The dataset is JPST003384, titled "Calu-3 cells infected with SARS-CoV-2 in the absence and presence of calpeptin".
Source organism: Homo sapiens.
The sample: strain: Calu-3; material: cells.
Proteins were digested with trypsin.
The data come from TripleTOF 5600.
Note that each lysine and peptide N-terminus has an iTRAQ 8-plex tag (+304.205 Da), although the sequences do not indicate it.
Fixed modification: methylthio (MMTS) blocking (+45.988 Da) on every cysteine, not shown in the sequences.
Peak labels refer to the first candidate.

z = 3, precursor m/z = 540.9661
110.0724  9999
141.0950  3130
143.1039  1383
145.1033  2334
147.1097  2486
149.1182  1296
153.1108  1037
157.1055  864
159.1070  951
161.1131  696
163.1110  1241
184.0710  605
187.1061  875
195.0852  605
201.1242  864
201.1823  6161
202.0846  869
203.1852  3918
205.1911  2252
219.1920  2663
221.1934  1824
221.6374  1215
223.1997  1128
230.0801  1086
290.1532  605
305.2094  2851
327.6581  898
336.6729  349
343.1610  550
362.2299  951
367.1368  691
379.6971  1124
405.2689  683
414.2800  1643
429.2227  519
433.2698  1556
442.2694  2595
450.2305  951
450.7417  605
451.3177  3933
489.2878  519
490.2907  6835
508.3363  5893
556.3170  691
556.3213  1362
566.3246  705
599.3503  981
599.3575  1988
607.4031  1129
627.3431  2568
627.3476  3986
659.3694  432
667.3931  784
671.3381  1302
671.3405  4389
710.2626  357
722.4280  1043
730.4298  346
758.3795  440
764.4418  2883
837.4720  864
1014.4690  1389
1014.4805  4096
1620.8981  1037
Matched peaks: imm(H) 110.0724 | y2 508.3363 | b3 671.3405 | b6 1014.4805 | y1 451.3177 | tag ion 305.2094 | b1 442.2694 | a1 414.2800 | b1^2 221.6374 | y3 607.4031 | y4 722.4280 | b5^2 450.2305 | b3-17^2 327.6581 | y5 837.4720 | b2 556.3170 | NDL internal 343.1610
Ranking:
  HNDLDDVGK (prob. 99%)
Elemental formula: C55[13C]14H113N19[15N]2O23
Calculated mass: 1619.8729 Da
Error: +2.2 ppm
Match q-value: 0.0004
Source protein: Alanine--tRNA ligase, cytoplasmic (AARS1, P49588)
Organism: Homo sapiens
Measured neutral mass: 1619.876 Da
Residues whose order the peaks leave open: none